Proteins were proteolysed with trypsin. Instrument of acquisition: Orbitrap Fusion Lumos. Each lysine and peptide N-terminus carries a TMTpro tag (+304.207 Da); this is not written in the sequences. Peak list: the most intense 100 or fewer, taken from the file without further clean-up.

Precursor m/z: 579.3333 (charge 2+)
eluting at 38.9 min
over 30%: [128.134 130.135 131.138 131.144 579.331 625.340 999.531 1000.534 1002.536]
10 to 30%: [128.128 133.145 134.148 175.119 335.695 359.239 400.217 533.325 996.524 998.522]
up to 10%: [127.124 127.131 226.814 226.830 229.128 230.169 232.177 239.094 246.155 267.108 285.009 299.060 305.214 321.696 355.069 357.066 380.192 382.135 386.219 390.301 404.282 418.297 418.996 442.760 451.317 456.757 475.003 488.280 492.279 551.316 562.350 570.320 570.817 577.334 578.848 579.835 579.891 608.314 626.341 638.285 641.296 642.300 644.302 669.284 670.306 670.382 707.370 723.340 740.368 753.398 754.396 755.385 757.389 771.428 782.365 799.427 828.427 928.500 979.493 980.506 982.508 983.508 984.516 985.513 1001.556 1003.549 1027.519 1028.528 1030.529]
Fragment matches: reporter ion at 127.124 | reporter ion at 127.131 | reporter ion at 128.128 | reporter ion at 128.134 | reporter ion at 130.135 | reporter ion at 131.138 | reporter ion at 131.144 | reporter ion at 133.145 | reporter ion at 134.148 | y1 at 175.119 | y2-NH3 at 229.128 | y2 at 246.155 | internal HE at 267.108 | cleaved tag at 305.214 | y3 at 359.239 | internal HEI at 380.192 | internal DHE at 382.135 | a1 at 390.301 | b4(2+) at 400.217 | b1 at 418.297 | b5(2+) at 456.757 | y4 at 488.280 | b6(2+) at 492.279 | b2 at 533.325 | p(2+) at 579.331 | p(2+) isotope at 579.835 | y5-NH3 at 608.314 | y5 at 625.340 | y5 isotope at 626.341 | b3 at 670.382 | y6-NH3 at 723.340 | y6 at 740.368 | a4 at 771.428 | b4 at 799.427
Peptide: LDHEIAR - near certain
PTMs: only the fixed ones; Chemical formula: C44[13C]7H85N13[15N]2O15; Calculated mass: 1156.6525 Da; Precursor error: -0.4 ppm; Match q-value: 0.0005; Neutral mass: 1156.652 Da; Residues the ladder does not order: none